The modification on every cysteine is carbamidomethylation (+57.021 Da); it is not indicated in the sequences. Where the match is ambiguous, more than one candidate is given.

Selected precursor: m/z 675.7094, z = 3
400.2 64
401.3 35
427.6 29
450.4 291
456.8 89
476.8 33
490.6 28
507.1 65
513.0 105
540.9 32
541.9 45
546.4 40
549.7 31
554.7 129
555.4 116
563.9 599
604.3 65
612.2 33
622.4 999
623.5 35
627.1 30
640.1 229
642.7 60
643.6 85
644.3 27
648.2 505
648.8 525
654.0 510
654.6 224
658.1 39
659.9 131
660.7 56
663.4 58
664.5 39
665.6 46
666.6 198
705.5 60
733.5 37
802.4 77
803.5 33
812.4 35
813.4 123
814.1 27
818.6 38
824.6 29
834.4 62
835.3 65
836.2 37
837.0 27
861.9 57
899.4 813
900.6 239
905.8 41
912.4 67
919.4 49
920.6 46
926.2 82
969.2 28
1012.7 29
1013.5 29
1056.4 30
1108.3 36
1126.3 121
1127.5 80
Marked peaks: 644.3 [y5], 802.4 [y7], 899.4 [y8], 450.4 [y8++], 643.6 [y12++], 813.4 [y16++], 400.2 [b3], 912.4 [b9], 456.8 [b9++], 563.9 [b11++], 812.4 [b16++], 926.2 [b18++], 554.7 [b11-H2O++], 803.5 [y7 M+1], 900.6 [y8 M+1]
Top hit: KRDPGSVGDTIPSAELVKR
Certainty: very strong, 99%
Chemical formula: C86H149N27O29
Calculated mass: 2024.1015 Da
Mass error: +2.4 ppm
Matched intensity: 34%
Bonds covered: 8 of 18
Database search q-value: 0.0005
Observed mass: 2024.106 Da
Residues whose order the peaks leave open: K1-D3, P4-V7, G8-D9, T10-I11, S13-A14, E15-L16, V17-K18

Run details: In terms of species, the sample is from Homo sapiens. The protein sample was treated with trypsin for digestion. The data come from LTQ Orbitrap Velos. Expect fragment mass errors of up to 0.5 m/z.